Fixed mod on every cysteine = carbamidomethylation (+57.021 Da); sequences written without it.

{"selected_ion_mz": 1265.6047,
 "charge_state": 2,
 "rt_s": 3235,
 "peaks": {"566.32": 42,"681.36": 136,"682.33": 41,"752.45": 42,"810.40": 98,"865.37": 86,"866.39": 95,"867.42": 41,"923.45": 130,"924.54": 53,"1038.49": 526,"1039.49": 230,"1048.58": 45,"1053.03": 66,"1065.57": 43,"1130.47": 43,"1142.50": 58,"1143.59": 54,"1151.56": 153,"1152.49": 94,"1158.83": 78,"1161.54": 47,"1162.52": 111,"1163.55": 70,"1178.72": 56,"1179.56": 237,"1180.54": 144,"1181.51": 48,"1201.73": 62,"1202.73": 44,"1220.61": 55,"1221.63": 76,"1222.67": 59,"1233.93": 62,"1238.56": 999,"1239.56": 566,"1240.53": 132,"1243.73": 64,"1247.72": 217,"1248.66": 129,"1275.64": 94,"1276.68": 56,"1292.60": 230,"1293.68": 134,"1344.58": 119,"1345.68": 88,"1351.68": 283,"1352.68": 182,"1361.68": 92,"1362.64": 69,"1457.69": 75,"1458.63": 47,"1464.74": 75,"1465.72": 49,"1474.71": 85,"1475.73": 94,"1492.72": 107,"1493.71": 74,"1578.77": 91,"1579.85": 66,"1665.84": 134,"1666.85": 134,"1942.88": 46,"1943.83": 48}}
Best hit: DVMLENYSNLISLDLESSCVTK
Chance of being right: 99%
Modified residues: only the fixed ones
Chemical formula: C107H176N26O40S2
Calculated mass: 2529.1979 Da
Mass error: -1.2 ppm
Measured neutral mass: 2529.195 Da
Annotation: y6 at 681.36, y7 at 810.40, y8 at 923.45, y9 at 1038.49, y10 at 1151.56, y11 at 1238.56, y12 at 1351.68, y14 at 1578.77, y15 at 1665.84, y17 at 1942.88, b7 at 865.37, b10 at 1179.56, b11 at 1292.60, b13 at 1492.72, y11-H2O at 1220.61, y11-NH3 at 1221.63, b9-H2O at 1048.58, b10-H2O at 1161.54, b10-NH3 at 1162.52, b11-NH3 at 1275.64, b12-H2O at 1361.68, b13-H2O at 1474.71, b13-NH3 at 1475.73, y6 13C at 682.33, y9 13C at 1039.49, y10 13C at 1152.49, b10-NH3 13C at 1163.55, b10 13C at 1180.54, y11-NH3 13C at 1222.67, y11 13C at 1239.56, b11-NH3 13C at 1276.68, b11 13C at 1293.68, y12 13C at 1352.68, b13 13C at 1493.71, y15 13C at 1666.85, y17 13C at 1943.83

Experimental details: Sample conditions: run type: standard; material: synthetic tryptic peptide pool. MS instrument: Orbitrap Fusion ETD | fragmentation: CID. Fragment m/z values are accurate only to about 0.5. Source: synthetic peptides.